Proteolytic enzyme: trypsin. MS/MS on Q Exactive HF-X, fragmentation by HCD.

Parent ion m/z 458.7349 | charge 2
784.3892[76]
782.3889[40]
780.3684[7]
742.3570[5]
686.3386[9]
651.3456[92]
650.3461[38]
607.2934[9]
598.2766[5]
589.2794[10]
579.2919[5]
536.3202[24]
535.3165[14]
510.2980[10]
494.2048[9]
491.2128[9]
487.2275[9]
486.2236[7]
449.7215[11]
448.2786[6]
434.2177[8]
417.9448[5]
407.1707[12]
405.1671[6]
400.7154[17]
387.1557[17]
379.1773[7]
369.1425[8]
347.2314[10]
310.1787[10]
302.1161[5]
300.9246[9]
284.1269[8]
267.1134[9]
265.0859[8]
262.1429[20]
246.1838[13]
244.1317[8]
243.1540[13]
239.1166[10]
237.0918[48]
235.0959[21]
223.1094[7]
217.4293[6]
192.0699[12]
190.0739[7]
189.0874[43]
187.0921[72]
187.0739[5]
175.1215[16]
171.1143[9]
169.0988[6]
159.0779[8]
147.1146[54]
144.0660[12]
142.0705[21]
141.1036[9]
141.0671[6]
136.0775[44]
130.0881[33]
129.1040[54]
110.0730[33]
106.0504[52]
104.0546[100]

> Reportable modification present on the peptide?
Yes, it carries cyclisation to pyroglutamate on the N-terminus.

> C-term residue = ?
K, that is, lysine.

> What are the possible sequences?
[-17.0265]-QTGHSIYK
P(correct): 98%

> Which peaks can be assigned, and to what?
imm H 110.0730
y(1)-18 129.1040
y(1)-17 130.0881
imm Y 136.0775
y(1) 147.1146
y(2) 310.1787
a(4) 379.1773
b(4) 407.1707
b(5) 494.2048
y(4) 510.2980
a(6) 579.2919
b(6)-18 589.2794
b(6) 607.2934